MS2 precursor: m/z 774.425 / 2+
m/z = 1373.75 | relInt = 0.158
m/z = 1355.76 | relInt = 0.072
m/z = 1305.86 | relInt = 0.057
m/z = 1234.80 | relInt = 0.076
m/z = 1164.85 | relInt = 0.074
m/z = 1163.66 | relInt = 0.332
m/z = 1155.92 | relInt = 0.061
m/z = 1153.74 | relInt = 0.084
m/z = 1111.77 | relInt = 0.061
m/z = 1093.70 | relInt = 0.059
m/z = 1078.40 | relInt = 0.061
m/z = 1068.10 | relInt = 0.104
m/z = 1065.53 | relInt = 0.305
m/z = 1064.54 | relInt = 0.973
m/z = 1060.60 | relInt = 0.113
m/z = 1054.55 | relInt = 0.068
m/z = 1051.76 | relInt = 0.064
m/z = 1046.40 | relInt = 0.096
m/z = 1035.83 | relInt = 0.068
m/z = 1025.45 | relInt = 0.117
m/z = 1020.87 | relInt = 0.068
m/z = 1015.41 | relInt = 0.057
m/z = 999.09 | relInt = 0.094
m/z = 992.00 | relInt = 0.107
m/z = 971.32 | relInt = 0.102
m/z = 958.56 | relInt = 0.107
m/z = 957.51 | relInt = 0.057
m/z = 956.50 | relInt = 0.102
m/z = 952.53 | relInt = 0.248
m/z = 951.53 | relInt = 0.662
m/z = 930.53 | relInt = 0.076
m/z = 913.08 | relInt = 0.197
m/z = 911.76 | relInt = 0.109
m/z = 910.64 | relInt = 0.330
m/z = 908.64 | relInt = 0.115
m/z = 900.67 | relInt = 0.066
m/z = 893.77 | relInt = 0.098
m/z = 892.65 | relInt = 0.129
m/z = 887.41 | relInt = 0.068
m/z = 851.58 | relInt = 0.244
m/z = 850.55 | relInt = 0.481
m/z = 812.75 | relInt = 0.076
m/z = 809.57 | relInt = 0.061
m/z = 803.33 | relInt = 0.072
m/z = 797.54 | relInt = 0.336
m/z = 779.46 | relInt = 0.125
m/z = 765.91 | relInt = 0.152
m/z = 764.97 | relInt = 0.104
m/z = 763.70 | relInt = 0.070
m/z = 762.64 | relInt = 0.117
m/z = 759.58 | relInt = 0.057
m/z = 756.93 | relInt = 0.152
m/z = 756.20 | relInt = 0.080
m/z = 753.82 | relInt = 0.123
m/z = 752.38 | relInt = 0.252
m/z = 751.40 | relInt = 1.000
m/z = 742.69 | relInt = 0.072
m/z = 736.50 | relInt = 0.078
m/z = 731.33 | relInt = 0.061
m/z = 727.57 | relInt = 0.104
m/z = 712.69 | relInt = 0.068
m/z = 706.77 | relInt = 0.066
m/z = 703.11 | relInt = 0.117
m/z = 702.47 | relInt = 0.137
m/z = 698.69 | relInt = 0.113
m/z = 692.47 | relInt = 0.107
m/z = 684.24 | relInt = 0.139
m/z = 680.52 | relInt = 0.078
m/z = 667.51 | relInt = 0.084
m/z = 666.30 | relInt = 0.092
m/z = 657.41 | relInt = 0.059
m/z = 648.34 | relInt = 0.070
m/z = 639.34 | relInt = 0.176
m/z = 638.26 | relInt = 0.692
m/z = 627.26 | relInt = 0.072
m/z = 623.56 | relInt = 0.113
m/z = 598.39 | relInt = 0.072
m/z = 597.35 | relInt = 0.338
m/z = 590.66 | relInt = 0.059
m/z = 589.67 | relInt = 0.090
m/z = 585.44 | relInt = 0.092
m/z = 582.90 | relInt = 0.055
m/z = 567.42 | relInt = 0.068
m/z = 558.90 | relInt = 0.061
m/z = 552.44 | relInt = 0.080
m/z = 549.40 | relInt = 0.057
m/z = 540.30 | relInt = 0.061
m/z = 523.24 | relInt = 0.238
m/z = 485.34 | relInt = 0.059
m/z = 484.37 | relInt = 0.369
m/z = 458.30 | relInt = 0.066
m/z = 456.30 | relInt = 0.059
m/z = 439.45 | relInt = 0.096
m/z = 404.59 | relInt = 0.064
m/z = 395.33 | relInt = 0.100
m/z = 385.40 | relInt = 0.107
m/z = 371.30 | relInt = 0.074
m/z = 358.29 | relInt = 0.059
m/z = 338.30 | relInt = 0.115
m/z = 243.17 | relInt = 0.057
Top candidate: IEAAVITVLDQGYR [99%]
Mods: none
Chemical formula: C69H114N18O22
Monoisotopic mass: 1546.8355 Da
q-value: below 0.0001
Measured neutral mass: 1546.835 Da
Assigned peaks:
* 243.17 = b2
* 338.30 = y2
* 395.33 = y3
* 456.30 = a5
* 484.37 = b5
* 485.34 = b5 13C
* 523.24 = y4
* 597.35 = b6
* 598.39 = b6 13C
* 638.26 = y5
* 639.34 = y5 13C
* 680.52 = b7-H2O
* 751.40 = y6
* 752.38 = y6 13C
* 779.46 = b8-H2O
* 797.54 = b8
* 850.55 = y7
* 851.58 = y7 13C
* 892.65 = b9-H2O
* 910.64 = b9
* 911.76 = b9 13C
* 951.53 = y8
* 952.53 = y8 13C
* 1064.54 = y9
* 1065.53 = y9 13C
* 1153.74 = b11
* 1163.66 = y10
* 1164.85 = y10 13C
* 1234.80 = y11
* 1305.86 = y12
* 1355.76 = b13-H2O
* 1373.75 = b13

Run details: The study's record names Bathymodiolus thermophilus and Bathymodiolus azoricus. Experimental condition: material: gill tissue. Proteins were cut into peptides with trypsin. Expect fragment mass errors of up to 0.5 m/z.